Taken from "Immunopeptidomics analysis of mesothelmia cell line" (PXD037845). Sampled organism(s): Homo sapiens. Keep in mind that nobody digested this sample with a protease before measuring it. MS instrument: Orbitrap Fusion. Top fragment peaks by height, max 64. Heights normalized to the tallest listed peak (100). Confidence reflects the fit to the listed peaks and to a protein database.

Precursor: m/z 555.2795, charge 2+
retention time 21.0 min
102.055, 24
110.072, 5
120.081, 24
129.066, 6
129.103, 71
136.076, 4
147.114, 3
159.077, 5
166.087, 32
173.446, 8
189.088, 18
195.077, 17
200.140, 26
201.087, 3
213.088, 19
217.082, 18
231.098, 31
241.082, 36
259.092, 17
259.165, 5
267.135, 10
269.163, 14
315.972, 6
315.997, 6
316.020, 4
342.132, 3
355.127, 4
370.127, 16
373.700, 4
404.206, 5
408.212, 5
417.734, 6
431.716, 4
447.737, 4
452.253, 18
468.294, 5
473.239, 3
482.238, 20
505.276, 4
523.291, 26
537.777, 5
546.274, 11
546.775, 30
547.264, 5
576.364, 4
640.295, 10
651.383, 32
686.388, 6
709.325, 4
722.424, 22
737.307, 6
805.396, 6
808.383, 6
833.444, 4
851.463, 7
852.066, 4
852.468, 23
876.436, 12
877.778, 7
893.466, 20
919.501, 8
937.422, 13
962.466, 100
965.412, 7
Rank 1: EEEAKAKGTF
Estimated confidence: secure, 99%
Chemical formula: C48H76N12O18
Error: +4.0 ppm
Backbone bonds with an ion: 7 of 9
Protein match: Transcription elongation factor A protein-like 9 (TCEAL9, Q9UHQ7)
Protein positions: 36-45
Species: Homo sapiens
Measured neutral mass: 1108.544 Da
Ions assigned:
166.087 y1
267.135 y2
452.253 y4
523.291 y5
651.383 y6
722.424 y7
851.463 y8
259.092 b2
505.276 y5-H2O
833.444 y8-H2O
482.238 y9-NH3^2
241.082 b2-H2O
370.127 b3-H2O
640.295 b6-H2O
102.055 a1
231.098 a2
546.274 precursor-H2O^2
546.775 precursor-NH3^2
159.077 internal GT
200.140 internal AK
201.087 internal EA
120.081 F immonium